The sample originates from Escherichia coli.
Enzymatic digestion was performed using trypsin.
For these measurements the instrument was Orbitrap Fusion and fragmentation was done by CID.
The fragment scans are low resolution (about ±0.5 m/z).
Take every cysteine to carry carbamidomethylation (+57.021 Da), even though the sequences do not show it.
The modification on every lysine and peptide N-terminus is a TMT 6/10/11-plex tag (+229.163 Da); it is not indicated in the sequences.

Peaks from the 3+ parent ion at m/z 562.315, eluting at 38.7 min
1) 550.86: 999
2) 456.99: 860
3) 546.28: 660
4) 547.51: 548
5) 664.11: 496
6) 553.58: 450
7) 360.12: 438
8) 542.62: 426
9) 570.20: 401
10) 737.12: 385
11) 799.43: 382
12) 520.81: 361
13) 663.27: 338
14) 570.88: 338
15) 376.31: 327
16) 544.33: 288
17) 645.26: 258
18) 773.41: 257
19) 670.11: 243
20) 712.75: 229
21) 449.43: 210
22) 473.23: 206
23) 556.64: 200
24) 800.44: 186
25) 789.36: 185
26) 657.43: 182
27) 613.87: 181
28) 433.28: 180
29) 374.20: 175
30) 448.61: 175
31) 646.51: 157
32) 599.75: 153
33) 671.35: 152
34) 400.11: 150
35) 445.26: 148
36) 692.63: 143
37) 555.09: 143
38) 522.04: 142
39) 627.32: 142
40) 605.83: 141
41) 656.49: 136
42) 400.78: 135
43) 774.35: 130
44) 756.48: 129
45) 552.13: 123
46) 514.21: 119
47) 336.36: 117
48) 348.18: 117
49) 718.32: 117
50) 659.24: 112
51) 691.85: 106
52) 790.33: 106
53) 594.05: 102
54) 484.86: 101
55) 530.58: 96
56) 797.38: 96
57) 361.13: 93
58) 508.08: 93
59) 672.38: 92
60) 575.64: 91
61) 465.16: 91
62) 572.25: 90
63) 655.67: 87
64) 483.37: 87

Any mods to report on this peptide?
No, there is none to report.

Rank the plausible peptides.
AAAVEQLQVWGQR - 0.99

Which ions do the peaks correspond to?
360.12 -> y3 | 546.28 -> y4 | 645.26 -> y5 | 773.41 -> y6 | 572.25 -> y9^2 | 657.43 -> y11^2 | 799.43 -> b6 | 456.99 -> b7^2 | 520.81 -> b8^2 | 570.20 -> b9^2 | 663.27 -> b10^2 | 691.85 -> b11^2 | 627.32 -> y5-H2O | 361.13 -> y3+i | 774.35 -> y6+i | 800.44 -> b6+i

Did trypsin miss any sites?
Count: 0.

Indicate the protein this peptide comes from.
Signal recognition particle receptor FtsY (ftsY, P10121), residues 334 to 346.